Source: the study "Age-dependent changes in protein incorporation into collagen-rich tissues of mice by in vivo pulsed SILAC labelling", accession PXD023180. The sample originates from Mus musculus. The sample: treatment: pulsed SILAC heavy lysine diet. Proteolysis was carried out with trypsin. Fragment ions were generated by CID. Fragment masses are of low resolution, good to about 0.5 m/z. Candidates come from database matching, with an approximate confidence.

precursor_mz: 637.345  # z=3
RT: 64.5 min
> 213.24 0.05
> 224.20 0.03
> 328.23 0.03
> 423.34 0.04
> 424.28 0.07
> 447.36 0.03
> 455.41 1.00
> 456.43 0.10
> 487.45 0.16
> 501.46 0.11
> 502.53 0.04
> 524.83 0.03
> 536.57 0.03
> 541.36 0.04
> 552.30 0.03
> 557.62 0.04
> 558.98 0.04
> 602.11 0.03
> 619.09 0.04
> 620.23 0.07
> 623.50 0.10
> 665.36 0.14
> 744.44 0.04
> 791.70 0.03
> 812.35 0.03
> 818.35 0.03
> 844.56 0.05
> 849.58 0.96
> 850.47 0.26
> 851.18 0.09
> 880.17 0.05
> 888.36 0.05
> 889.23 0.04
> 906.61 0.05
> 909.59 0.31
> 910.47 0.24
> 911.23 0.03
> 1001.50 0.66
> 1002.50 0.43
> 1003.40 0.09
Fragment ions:
mz,ion
224.20,y2+ +AK(+6)
424.28,y4+ +TV
552.30,y5+ +Q
665.36,y6+ +L
812.35,y7+ +M(ox)
909.59,y8+ +P
455.41,y8++
849.58,y14++
213.24,b2+ +VL
328.23,b3+ +D
888.36,b7+
1001.50,b8+ +L
501.46,b8++
623.50,b10++ +PM(ox)
1002.50,b8+ isotope
Candidates, best first: {"VLDFEHFLPM(ox)LQTVAK(+6)": "80%", "VLDFEHFLP(ox)MLQTVAK(+6)": "20%"}
From protein: Myosin light polypeptide 6 (Myl6, Q60605)
Species: Mus musculus